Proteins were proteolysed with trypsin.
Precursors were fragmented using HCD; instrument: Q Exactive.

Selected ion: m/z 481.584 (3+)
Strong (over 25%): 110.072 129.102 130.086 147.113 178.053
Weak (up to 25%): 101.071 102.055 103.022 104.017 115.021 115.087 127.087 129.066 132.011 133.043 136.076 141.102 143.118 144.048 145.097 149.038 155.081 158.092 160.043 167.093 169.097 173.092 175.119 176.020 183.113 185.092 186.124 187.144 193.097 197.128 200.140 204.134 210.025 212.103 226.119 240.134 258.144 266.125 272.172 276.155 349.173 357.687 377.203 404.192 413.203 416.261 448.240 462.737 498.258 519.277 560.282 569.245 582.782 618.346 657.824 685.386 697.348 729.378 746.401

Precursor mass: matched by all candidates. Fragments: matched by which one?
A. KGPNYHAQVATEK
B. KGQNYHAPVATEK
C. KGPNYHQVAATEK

Option C, KGPNYHQVAATEK.

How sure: 99%
Ion assignments:
* 101.07 = immonium Q
* 102.06 = immonium E
* 110.07 = immonium H
* 129.10 = y1-H2O+
* 130.09 = y1-NH3+
* 136.08 = immonium Y
* 147.11 = y1+
* 169.10 = b2-NH3+
* 186.12 = b2+
* 258.14 = y2-H2O+
* 276.16 = y2+
* 349.17 = b6++
* 377.20 = y3+
* 413.20 = b7++
* 448.24 = y4+
* 462.74 = b8++
* 498.26 = b9++
* 519.28 = y5+
* 560.28 = b5+
* 618.35 = y6+
* 657.82 = y12++
* 697.35 = b6+
* 729.38 = y7-NH3+
* 746.40 = y7+